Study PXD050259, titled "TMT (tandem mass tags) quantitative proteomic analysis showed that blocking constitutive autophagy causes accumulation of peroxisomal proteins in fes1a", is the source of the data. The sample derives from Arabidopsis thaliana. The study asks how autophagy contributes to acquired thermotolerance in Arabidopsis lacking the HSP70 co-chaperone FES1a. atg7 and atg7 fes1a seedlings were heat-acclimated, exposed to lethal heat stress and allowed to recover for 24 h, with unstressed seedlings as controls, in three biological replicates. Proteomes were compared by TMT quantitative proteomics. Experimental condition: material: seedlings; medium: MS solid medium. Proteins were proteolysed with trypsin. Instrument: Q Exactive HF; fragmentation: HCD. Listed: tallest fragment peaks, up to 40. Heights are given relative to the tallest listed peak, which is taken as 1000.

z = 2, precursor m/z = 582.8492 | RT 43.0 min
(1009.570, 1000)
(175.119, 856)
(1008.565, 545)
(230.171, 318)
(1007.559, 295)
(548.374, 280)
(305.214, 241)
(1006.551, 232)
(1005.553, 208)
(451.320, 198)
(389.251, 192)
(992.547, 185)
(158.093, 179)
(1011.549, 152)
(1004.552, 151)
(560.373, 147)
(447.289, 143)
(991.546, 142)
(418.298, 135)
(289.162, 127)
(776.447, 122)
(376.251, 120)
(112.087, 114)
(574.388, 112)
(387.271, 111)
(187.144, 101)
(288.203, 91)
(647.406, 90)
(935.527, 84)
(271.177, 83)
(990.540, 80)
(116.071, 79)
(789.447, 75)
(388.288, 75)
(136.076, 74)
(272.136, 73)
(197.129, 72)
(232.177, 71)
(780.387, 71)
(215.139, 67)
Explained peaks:
m/z 112.087: R-NH3 immonium
m/z 158.093: y1-NH3
m/z 175.119: y1
m/z 271.177: y2-NH3
m/z 288.203: y2
m/z 305.214: whole tag
m/z 376.251: b1
m/z 389.251: y3
m/z 447.289: b2
m/z 560.373: b3
m/z 647.406: b4
m/z 776.447: b5
m/z 789.447: y7
Candidates, best first:
- [+304.2071]-AALSETLR - moderate
- [+304.2071]-AAISETLR - very low
Neutral mass: 1163.684 Da